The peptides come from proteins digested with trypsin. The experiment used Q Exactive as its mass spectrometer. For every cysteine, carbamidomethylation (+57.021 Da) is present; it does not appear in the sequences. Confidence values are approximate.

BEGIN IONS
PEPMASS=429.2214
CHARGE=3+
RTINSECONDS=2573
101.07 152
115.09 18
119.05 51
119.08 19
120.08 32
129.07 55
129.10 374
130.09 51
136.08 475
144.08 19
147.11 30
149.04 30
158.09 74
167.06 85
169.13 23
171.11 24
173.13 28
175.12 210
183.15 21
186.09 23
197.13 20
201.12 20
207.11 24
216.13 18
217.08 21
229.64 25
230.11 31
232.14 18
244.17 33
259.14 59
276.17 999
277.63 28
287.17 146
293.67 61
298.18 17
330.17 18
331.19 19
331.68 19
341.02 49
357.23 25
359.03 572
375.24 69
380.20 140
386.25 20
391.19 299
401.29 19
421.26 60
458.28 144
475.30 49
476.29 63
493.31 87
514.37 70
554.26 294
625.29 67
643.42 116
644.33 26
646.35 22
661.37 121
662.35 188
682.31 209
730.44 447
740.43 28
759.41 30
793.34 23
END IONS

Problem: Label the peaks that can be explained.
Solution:
m/z 175.12: y1
m/z 391.19: y3
m/z 554.26: y4
m/z 277.63: y4(2+)
m/z 625.29: y5
m/z 682.31: y6
m/z 375.24: b3
m/z 476.29: b4
m/z 661.37: b6
m/z 331.19: b6(2+)
m/z 158.09: y1-17
m/z 793.34: y7-17
m/z 357.23: b3-18
m/z 458.28: b4-18
m/z 229.64: b4-18(2+)
m/z 293.67: b5-18(2+)
m/z 644.33: b6-17
m/z 129.07: internal GA
m/z 173.13: internal VT-28
m/z 186.09: internal QG
m/z 201.12: internal VT
m/z 217.08: internal DT
m/z 230.11: internal TQ
m/z 101.07: Q immonium
m/z 120.08: F immonium
m/z 136.08: Y immonium

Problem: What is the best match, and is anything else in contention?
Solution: KFVTQGAYDTR
Posterior probability: 0.99

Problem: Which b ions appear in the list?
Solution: b3, b4 and b6.

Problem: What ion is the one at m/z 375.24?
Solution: The ion b3 gives the peak at m/z 375.24; it corresponds to the first 3 residues (KFV), charge 1+.